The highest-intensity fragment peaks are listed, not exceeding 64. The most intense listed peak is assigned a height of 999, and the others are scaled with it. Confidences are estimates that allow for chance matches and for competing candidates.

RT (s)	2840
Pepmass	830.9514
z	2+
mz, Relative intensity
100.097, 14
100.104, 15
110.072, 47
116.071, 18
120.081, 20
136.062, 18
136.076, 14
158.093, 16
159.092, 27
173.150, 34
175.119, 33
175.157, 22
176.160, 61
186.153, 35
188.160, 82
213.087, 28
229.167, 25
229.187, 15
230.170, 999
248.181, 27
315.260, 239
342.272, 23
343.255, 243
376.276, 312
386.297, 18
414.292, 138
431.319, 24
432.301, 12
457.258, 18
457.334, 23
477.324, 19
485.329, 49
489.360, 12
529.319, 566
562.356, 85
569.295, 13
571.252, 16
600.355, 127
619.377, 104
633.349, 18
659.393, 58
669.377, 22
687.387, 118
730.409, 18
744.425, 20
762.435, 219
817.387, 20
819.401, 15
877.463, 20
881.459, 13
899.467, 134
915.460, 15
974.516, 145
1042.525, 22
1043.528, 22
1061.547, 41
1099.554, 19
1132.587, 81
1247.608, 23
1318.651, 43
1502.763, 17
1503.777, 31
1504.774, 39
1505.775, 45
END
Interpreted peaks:
376.276 → y(1) +K[TMT6plex]
562.356 → y(2) +W
619.377 → y(3) +G
762.435 → y(4) +E[Methyl]
877.463 → y(5) +D
974.516 → y(6) +P
1061.547 → y(7) +S
1132.587 → y(8) +A
1247.608 → y(9) +D
1318.651 → y(10) +A
343.255 → b(1) +[TMT6plex]-I
414.292 → b(2) +A
529.319 → b(3) +D
600.355 → b(4) +A
687.387 → b(5) +S
899.467 → b(7) +PD
1042.525 → b(8) +E[Methyl]
1099.554 → b(9) +G
744.425 → y(4)-H2O
1043.528 → y(7)-H2O
669.377 → b(5)-H2O
881.459 → b(7)-H2O
315.260 → a(1)
386.297 → a(2)
659.393 → a(5)
213.087 → PD internal
159.092 → imm. W
230.170 → tag ion
Interpretation: [TMT6plex]-IADASPDE[Methyl]GWK[TMT6plex]
Estimated confidence: fairly high, 90%
Chemical formula: C69[13C]8H119N15[15N]2O23 | Calculated mass: 1659.8874 Da | Mass error: +0.5 ppm | Explained intensity: 81% | Bond coverage: 10 of 10 | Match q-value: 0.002 | Species: Mus musculus | Observed mass: 1659.888 Da | Order not fixed by the main ion series: none

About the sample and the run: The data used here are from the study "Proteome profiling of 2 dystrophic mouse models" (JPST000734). The sample was obtained from Mus musculus. Recorded for this sample: strain: C57BL/6 background; material: tibialis anterior muscle; health: mixed: healthy and Duchenne muscular dystrophy models; time: 16 weeks of age; multiplexed genotypes: wild type, mdx, mdx52 (3 mice each); fraction: IEF fraction 24. For digestion, trypsin was used. Instrument: Q Exactive (fragmentation by HCD).